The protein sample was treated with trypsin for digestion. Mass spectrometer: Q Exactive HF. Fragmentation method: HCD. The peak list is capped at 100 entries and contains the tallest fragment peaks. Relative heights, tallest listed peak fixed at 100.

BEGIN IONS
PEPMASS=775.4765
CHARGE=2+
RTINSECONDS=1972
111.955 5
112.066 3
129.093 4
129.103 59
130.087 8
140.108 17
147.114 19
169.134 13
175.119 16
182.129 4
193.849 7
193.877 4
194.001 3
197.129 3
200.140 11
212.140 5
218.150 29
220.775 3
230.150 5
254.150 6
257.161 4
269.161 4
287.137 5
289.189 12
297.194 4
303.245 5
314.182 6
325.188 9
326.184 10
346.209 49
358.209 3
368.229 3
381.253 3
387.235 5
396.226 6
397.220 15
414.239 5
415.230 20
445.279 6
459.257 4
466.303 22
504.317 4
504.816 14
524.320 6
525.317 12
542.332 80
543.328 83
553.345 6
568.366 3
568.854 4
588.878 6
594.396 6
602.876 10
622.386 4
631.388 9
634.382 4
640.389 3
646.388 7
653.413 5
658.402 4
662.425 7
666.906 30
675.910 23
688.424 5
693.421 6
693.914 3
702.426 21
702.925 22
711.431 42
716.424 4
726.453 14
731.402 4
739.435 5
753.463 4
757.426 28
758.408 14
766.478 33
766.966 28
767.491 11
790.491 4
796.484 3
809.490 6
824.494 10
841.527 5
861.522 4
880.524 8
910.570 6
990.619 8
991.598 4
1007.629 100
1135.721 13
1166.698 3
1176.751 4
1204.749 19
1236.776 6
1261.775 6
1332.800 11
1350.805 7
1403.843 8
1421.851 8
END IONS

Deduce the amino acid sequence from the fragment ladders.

The neutral mass of the precursor (m/z 775.4765, 2+) is 1548.938 Da.

y fragments, read from the C-terminus, starting with one water and one proton (19.018):
y1 147.114: +128.096 = K
y2 218.150: +71.036 = A
y3 289.189: +71.039 = A
y4 346.209: +57.020 = G
y5 445.279: +99.070 = V
y6 542.332: +97.053 = P
y? 726.453: +184.121 = tentatively A + L/I, order unknown
y? 910.570: +184.117 = tentatively A + L/I, order unknown
y? 1007.629: +97.059 = P
y? 1135.721: +128.092 = K
y? 1236.776: +101.055 = T
y? 1350.805: +114.029 = a mass that would fit N, or G + G
y? 1421.851: +71.046 = A
Remaining mass between the last y ion and MH+: 128.09 = K

With a proton (1.007) as the starting point, the b ladder from the N-terminus reads:
b2 200.140: +199.133 = tentatively A + K, order unknown
b3 257.161: +57.021 = G
b4 314.182: +57.021 = G
b5 415.230: +101.048 = T
b6 543.328: +128.098 = K
b? 824.494: +281.166 = unidentified residues
b? 1204.749: +380.255 = unidentified residues
b? 1261.775: +57.026 = G
b? 1332.800: +71.025 = A
b? 1403.843: +71.043 = A
Remainder from the last b ion to MH+ minus water: 128.09 = K

The steps fix KAGGTKP[184.117][184.121]PVGAAK, where a mass stands for residues that they leave open.

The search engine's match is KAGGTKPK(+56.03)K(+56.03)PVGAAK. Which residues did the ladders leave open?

K(+56.03) accounts for the 184.117 gap (calc. 184.121).
K(+56.03) accounts for the 184.121 gap (calc. 184.121).
Total: 1548.935 Da calculated, 1548.938 Da from the precursor.

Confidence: 0.90
Ions assigned: {"y1-H2O": 129.103, "y1-NH3": 130.087, "y1": 147.114, "int. PV-CO": 169.134, "b2-H2O": 182.129, "int. PV": 197.129, "b2": 200.140, "int. TK-H2O": 212.140, "y2": 218.150, "int. TK": 230.150, "int. PVG": 254.150, "b3": 257.161, "int. AGGT": 287.137, "y3": 289.189, "b4": 314.182, "int. PVGA": 325.188, "y4": 346.209, "int. K(+56.03)PV": 381.253, "a5": 387.235, "int. PVGAA": 396.226, "b5-H2O": 397.220, "b5": 415.230, "y5": 445.279, "int. PK(+56.03)K(+56.03)": 466.303, "y9^2": 504.317, "b9^2": 504.816, "b6-H2O": 525.317, "y6": 542.332, "b6": 543.328, "b10^2": 553.345, "y10^2": 568.366, "int. KPK(+56.03)K(+56.03)": 594.396, "b11^2": 602.876, "b12-H2O^2": 622.386, "b12^2": 631.388, "int. PK(+56.03)K(+56.03)PV": 662.425, "b13^2": 666.906, "y13^2": 675.910, "b14-H2O^2": 693.421, "b14-NH3^2": 693.914, "b14^2": 702.426, "y14-NH3^2": 702.925, "y14^2": 711.431, "y7": 726.453, "precursor-H2O^2": 766.478, "precursor-NH3^2": 766.966, "b8": 824.494, "y8": 910.570, "b9-H2O": 990.619, "b9-NH3": 991.598, "y9": 1007.629, "y10": 1135.721, "a11": 1176.751, "b11": 1204.749, "y11": 1236.776, "b12": 1261.775, "b13": 1332.800, "y13": 1350.805, "b14": 1403.843, "y14": 1421.851}